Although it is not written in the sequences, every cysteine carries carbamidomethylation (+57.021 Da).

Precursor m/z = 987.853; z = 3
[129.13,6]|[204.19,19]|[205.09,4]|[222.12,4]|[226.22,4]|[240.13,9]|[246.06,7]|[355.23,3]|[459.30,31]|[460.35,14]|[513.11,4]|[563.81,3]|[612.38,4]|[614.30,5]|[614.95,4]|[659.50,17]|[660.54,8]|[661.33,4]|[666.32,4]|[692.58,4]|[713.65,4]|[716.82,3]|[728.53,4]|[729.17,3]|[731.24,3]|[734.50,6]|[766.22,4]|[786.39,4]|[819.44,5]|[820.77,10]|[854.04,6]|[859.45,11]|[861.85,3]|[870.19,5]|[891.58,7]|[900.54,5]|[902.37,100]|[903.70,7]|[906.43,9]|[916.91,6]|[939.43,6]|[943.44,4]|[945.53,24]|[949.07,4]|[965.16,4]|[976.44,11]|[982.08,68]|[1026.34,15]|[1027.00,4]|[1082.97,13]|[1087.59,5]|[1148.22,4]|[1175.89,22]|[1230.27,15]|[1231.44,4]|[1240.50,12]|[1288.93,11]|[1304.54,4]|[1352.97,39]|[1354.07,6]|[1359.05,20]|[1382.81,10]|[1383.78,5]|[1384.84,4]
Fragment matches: 902.37: y(26) 3+ | 982.08: parent-H2O 3+ | 1352.97: y(26) 2+ | 1175.89: y(23) 2+ | 1359.05: b(26) 2+ | 659.50: y(6) | 1026.34: y(20) 2+ | 1082.97: y(21) 2+ | 1240.50: y(24) 2+ | 976.44: y(19) 2+ | 906.43: b(26) 3+ | 240.13: b(2)-H2O | 660.54: y(6) M+1 | 246.06: y(2) | 891.58: y(17) 2+ | 129.13: y(1)-H2O | 614.95: y(11) 2+ | 612.38: b(5) | 355.23: b(3)
Interpretation: EKPQEGEIVAVGPGARDEQGRVNALDVK
Estimated confidence: strong
Calculated monoisotopic mass: 2960.5316 Da
Matched intensity: 55%
Bonds covered: 11 of 27
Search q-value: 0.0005
Precursor neutral mass: 2960.537 Da

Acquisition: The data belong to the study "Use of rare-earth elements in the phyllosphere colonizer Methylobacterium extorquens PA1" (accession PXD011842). Origin (species): Methylorubrum extorquens PA1. Sample details: strain: PA1; material: bacterial cells. The digest was prepared with trypsin. Fragmentation: HCD; instrument: Orbitrap Fusion. Low-resolution MS/MS; allow 0.5 m/z on fragment masses.